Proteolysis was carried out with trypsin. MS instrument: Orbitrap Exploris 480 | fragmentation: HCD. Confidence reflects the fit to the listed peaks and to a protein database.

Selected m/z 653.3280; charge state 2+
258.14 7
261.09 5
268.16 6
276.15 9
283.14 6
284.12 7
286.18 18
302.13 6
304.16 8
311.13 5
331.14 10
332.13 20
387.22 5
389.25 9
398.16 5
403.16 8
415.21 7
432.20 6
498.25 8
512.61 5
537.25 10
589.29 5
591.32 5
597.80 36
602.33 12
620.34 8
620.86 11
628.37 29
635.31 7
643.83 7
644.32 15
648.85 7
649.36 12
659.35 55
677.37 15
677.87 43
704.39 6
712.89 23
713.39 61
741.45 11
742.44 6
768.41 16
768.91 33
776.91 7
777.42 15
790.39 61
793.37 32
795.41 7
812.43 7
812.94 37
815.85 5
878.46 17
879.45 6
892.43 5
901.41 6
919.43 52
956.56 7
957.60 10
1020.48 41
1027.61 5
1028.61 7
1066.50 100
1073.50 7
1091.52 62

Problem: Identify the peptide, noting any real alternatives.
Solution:
* TLATEMGGLQER [0.99]

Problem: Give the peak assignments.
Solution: 268.16 is b_3-18, 284.12 is internal ATE-18, 286.18 is b_3, 302.13 is internal ATE, 304.16 is y_2, 387.22 is b_4, 498.25 is b_5-18, 537.25 is y_10-18^2, 602.33 is y_5, 644.32 is p-18^2, 659.35 is y_6, 790.39 is y_7, 919.43 is y_8, 1020.48 is y_9, 1073.50 is y_10-18, 1091.52 is y_10

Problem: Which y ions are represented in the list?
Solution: y2, y5, y6, y7, y8, y9 and y10.

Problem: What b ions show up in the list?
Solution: b3 and b4.